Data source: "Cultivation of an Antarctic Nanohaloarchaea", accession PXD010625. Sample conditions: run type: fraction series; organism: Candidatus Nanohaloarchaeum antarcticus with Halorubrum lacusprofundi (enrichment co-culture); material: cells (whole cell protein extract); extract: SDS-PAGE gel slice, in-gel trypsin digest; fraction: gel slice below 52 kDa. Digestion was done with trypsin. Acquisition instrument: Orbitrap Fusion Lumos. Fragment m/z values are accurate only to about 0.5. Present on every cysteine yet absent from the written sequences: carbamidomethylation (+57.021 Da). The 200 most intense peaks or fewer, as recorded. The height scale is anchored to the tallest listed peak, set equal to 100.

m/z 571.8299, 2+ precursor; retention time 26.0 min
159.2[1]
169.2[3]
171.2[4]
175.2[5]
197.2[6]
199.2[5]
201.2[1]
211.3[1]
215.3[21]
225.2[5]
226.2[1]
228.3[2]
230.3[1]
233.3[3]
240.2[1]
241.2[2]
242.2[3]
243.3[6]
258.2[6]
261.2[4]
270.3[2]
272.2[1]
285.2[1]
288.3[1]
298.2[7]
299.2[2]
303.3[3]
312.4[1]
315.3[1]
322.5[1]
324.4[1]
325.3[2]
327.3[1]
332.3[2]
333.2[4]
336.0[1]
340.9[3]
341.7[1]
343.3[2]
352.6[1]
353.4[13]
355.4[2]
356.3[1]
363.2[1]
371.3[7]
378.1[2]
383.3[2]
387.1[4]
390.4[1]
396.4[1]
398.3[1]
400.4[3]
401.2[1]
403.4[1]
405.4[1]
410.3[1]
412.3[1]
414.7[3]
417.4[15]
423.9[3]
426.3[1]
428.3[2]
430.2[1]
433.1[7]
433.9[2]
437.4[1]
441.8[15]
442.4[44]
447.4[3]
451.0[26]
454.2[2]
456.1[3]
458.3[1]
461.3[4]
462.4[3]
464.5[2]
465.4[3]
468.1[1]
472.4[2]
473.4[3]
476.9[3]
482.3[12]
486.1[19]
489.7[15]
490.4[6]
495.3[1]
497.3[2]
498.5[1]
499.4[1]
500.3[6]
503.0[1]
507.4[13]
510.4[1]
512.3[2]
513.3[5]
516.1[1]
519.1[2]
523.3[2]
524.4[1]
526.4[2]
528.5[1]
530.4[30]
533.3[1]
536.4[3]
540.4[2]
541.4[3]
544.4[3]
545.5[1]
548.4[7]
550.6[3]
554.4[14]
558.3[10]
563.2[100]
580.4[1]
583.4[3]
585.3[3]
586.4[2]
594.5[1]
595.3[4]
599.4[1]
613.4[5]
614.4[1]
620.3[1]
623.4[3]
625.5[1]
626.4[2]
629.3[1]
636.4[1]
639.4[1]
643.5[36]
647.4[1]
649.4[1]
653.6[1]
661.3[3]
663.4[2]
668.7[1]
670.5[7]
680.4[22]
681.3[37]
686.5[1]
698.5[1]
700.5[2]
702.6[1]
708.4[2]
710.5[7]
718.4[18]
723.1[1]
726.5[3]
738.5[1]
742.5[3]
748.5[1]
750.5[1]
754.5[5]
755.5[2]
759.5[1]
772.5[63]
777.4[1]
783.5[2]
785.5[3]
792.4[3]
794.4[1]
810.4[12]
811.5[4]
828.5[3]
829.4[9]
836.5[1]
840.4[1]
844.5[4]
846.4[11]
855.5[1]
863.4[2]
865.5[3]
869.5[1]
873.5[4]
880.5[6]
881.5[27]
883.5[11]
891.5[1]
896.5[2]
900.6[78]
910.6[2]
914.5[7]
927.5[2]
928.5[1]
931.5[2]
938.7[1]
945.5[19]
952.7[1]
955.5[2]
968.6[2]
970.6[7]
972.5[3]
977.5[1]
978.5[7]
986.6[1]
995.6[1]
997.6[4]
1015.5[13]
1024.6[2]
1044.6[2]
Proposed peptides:
1. EIQELINKR: near certain
Precursor mass error: -0.2 ppm
Share of listed intensity explained: 44%
Bond coverage: 8 of 8
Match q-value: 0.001
Precursor neutral mass: 1141.645 Da
Labelled peaks: y1 175.2, a2 215.3, b2-H2O 225.2, b2 243.3, y2 303.3, b3-H2O 353.4, b3 371.3, y3 417.4, y7-H2O^2 441.8, y7^2 451.0, b4-H2O 482.3, b4 500.3, y8^2 507.4, y4-NH3 513.3, y4 530.4, prec-H2O^2 563.2, b5-H2O 595.3, b5 613.4, b5+i 614.4, y5-NH3 626.4, y5 643.5, b6 726.5, y6-H2O 754.5, y6-H2O+i 755.5, y6 772.5, y7-NH3 883.5, y7 900.6